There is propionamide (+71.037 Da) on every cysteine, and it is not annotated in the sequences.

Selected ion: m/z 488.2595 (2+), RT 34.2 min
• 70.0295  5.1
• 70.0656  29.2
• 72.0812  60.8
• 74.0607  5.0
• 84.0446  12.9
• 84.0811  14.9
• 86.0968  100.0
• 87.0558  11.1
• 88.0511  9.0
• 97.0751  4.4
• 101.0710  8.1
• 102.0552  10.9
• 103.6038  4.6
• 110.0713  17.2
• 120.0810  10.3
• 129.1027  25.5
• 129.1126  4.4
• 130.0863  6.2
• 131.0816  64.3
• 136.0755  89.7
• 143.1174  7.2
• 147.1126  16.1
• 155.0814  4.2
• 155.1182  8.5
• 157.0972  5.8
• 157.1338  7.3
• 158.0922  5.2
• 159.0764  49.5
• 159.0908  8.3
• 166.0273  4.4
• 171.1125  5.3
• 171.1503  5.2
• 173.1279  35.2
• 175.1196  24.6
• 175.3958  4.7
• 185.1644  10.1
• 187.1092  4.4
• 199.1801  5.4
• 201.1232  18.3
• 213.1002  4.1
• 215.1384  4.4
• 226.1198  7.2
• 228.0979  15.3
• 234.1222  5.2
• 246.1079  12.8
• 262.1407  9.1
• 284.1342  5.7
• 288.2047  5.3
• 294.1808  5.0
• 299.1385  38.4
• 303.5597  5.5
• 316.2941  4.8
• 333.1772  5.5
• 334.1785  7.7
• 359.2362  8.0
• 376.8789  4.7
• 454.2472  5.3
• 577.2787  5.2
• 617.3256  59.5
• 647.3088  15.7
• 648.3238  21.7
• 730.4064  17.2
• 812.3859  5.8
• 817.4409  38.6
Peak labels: 86.0968 (L/I immonium); 131.0816 (a2+); 617.3256 (y5+); 159.0764 (b2+); 817.4409 (y7+); 175.1196 (y1+); 730.4064 (y6+); 228.0979 (b3-H2O+); 84.0446 (E-H2O immonium); 246.1079 (b3+); 102.0552 (E immonium); 359.2362 (y3+); 288.2047 (y2+); 158.0922 (y1-NH3+); 129.1126 (R immonium)
Potential peptides:
- SASLEEAIR 0.99
Matched intensity: 41%; Cleavages seen: 6 of 8; Protein: Growth hormone-regulated TBC protein 1 (GRTP1, A0AAA9SV97); Species: Bos taurus; Order taken from the database: S1-A2

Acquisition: Organism: Bos taurus. Sample conditions: strain: German Holstein; material: kidney cortex and medulla; medium: total mixed ration, 15% crude protein. The proteins underwent trypsin digestion. Instrument | Q Exactive HF.